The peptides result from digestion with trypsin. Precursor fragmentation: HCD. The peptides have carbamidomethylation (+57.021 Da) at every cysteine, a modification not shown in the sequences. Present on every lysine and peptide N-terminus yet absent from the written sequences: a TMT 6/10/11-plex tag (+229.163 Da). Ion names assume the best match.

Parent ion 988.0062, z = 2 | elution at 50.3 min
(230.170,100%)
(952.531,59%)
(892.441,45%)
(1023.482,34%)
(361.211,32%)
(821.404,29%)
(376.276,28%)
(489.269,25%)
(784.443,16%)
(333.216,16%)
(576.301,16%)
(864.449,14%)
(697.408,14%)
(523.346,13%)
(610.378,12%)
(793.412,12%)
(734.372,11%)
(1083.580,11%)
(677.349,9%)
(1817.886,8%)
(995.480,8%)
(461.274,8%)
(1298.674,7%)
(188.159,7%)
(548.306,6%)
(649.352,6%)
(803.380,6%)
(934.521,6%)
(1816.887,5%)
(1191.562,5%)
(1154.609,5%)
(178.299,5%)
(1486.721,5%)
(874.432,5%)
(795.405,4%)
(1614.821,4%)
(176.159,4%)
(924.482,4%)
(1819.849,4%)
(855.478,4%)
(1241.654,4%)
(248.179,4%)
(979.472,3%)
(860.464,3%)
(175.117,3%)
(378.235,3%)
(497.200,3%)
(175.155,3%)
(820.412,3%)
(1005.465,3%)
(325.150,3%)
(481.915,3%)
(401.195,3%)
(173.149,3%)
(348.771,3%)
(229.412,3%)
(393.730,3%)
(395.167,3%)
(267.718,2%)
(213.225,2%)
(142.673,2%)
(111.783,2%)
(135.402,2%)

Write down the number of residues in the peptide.
Residue count: 15.

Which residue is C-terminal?
The residue is lysine (K).

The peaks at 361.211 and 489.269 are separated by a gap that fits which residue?
They sit 128.058 apart, and that matches glutamine (Q) (residue mass 128.059).

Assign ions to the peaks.
230.170,intact tag
952.531,y7
892.441,b7
1023.482,b8
361.211,b1
821.404,b6
376.276,y1
489.269,b2
784.443,y5
333.216,a1
576.301,b3
864.449,a7
697.408,y4
523.346,y2
610.378,y3
793.412,a6
734.372,b5
1083.580,y8
677.349,b4
995.480,a8
461.274,a2
1298.674,y11
548.306,a3
649.352,a4
934.521,y7-H2O
1191.562,b10
1154.609,y9
874.432,b7-H2O
855.478,y6
1241.654,y10
1005.465,b8-H2O

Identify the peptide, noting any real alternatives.
1. MQSTGSAMPASSSFK	99%

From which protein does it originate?
Centrosomal protein of 170 kDa (Cep170, Q6A065, Mus musculus), residues 1258 to 1272.

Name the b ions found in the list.
b1, b2, b3, b4, b5, b6, b7, b8 and b10.